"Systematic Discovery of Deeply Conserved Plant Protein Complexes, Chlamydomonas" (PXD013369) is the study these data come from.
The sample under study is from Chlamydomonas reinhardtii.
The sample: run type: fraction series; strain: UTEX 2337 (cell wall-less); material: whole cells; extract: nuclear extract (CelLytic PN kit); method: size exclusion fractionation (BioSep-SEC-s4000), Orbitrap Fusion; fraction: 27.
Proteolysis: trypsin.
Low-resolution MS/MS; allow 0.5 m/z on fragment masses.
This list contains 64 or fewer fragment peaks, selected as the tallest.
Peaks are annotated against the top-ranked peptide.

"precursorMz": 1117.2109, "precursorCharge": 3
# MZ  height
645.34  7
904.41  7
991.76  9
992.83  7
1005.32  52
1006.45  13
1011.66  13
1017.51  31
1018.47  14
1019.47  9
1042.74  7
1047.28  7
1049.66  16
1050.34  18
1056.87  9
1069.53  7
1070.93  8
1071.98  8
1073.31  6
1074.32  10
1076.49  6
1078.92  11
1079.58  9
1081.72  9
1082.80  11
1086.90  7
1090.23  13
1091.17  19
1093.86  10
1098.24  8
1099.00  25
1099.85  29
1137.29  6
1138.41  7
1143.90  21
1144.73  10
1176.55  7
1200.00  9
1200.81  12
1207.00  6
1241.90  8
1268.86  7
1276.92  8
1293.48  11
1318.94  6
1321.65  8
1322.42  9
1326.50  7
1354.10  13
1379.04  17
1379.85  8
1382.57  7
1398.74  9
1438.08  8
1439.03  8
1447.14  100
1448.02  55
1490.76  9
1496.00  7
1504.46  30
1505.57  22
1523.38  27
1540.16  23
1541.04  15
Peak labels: 1447.14 = y24 2+; 1504.46 = y25 2+; 1540.16 = y26 2+; 1011.66 = y8; 1093.86 = y29 3+; 1398.74 = y23 2+; 1056.87 = b20 2+; 1276.92 = y21 2+; 1069.53 = a12
Possible identities: {"AGAAADPEDALDSQLDKWEQ(deam)LLNFFEVVEK": 0.55, "AGAAADPEDALDSQ(deam)LDKWEQLLNFFEVVEK": 0.15, "AGAAADPEDALDSQLDKWEQLLN(deam)FFEVVEK": 0.10, "another sequence or form": 0.20}
Neutral mass: 3348.611 Da